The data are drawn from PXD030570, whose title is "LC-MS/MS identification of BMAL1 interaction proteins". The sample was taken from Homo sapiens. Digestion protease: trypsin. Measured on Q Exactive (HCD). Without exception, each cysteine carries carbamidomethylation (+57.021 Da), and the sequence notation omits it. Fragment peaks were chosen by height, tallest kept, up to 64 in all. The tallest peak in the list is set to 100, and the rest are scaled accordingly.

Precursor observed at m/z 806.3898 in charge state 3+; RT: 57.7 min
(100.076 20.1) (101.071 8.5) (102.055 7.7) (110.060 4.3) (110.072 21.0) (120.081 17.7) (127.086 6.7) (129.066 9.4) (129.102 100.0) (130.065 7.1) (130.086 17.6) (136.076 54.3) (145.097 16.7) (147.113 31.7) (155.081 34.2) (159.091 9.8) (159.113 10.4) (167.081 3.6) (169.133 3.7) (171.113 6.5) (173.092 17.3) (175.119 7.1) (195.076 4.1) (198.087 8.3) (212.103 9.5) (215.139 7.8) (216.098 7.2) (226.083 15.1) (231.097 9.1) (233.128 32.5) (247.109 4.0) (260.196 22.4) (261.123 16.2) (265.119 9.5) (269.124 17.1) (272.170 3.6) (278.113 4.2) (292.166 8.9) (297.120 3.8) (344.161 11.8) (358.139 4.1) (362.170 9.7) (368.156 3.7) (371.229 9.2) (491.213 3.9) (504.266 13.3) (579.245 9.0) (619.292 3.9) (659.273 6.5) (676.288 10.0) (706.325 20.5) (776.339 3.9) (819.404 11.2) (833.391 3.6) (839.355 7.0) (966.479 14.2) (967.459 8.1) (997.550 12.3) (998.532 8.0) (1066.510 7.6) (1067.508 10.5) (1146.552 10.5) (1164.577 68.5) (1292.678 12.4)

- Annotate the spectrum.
  129.102 (y1-H2O) | 1164.577 (y10) | 136.076 (imm(Y)) | 155.081 (b2-H2O) | 233.128 (PY-CO internal) | 147.113 (y1) | 260.196 (y2) | 706.325 (y6) | 120.081 (imm(F)) | 130.086 (y1-NH3) | 173.092 (b2) | 269.124 (b3-H2O) | 145.097 (a2) | 261.123 (PY internal) | 966.479 (y8) | 504.266 (y4) | 1292.678 (y11) | 344.161 (PYT-H2O internal) | 819.404 (y7) | 676.288 (PYTEAN internal) | 362.170 (PYT internal) | 212.103 (NP internal) | 265.119 (YT internal) | 371.229 (y3-H2O) | 231.097 (TE internal) | 292.166 (YK internal) | 198.087 (TN-H2O internal) | 102.055 (imm(E)) | 216.098 (TN internal) | 278.113 (NY internal) | 247.109 (YT-H2O internal) | 491.213 (PYTE internal) | 619.292 (y5)

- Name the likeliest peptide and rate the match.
  * ATNPYTEANYKPTFLSDDELK (0.99)